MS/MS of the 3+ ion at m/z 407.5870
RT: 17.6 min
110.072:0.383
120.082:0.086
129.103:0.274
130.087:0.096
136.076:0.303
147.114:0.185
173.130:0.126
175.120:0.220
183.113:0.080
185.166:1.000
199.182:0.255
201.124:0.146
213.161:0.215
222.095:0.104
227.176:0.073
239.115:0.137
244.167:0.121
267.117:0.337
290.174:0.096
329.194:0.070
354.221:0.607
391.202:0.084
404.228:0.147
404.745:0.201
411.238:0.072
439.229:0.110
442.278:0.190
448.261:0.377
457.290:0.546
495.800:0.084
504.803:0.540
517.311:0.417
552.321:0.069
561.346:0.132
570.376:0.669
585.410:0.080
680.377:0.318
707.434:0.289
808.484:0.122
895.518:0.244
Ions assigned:
imm. H 110.07
y1-H2O 129.10
y1-NH3 130.09
y1 147.11
int(LS-CO) 173.13
int(LS-H2O) 183.11
a2 185.17
int(IL-CO) 199.18
int(LS) 201.12
b2 213.16
int(IL) 227.18
int(TH) 239.12
y2 244.17
y6^2+ 354.22
y7^2+ 404.75
int(LSTH) 439.23
y8^2+ 448.26
y4 457.29
y9-H2O^2+ 495.80
y9^2+ 504.80
y10^2+ 561.35
y5 570.38
y6 707.43
y7 808.48
y8 895.52
Possible peptides:
  VILSTHLGRPK - 90%
Molecular formula: C55H97N17O14 | Calculated monoisotopic mass: 1219.7401 Da | Precursor error: -0.8 ppm | Matched intensity: 73% | Order not shown by the fragments: G8-R9

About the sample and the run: Protease used: trypsin. The technique used to fragment the peptides was HCD.